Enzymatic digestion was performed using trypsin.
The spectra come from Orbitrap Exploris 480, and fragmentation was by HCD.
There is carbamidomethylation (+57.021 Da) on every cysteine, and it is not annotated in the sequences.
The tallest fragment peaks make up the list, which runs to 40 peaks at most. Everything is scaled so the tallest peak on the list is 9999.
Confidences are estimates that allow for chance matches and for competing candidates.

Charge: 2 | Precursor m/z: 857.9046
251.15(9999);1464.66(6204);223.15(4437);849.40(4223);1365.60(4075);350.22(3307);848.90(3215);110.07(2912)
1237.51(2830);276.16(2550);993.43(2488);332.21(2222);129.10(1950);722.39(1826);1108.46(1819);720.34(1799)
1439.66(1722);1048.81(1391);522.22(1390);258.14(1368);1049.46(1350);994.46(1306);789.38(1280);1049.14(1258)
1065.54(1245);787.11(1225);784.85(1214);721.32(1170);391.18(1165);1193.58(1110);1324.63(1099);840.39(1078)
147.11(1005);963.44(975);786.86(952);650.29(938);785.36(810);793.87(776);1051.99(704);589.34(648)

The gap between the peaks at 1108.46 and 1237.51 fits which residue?
The difference is 129.05, which corresponds to glutamate (E), residue mass 129.04.

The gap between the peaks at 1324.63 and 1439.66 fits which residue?
Gap: 115.03 | Match: aspartate (D) | Residue mass: 115.03

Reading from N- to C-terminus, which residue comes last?
Lysine, symbol K.

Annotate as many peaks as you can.
imm. H = 110.07; y1-H2O = 129.10; y1 = 147.11; a2 = 223.15; b2 = 251.15; y2-H2O = 258.14; y2 = 276.16; b3-H2O = 332.21; b3 = 350.22; y3 = 391.18; y4 = 522.22; b5-H2O = 589.34; y5 = 650.29; b13²⁺ = 720.34; y6 = 721.32; b6 = 722.39; b14²⁺ = 784.85; y14²⁺ = 789.38; precursor-H2O²⁺ = 848.90; precursor-NH3²⁺ = 849.40; y9 = 993.43; b10 = 1065.54; y10 = 1108.46; b11 = 1193.58; y11 = 1237.51; b12 = 1324.63; y12 = 1365.60; b13 = 1439.66; y13 = 1464.66

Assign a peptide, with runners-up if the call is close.
HLVKEDGSQAQMDEK [0.99]

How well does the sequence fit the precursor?
The computed m/z is 857.9069; the error is therefore -2.7 ppm.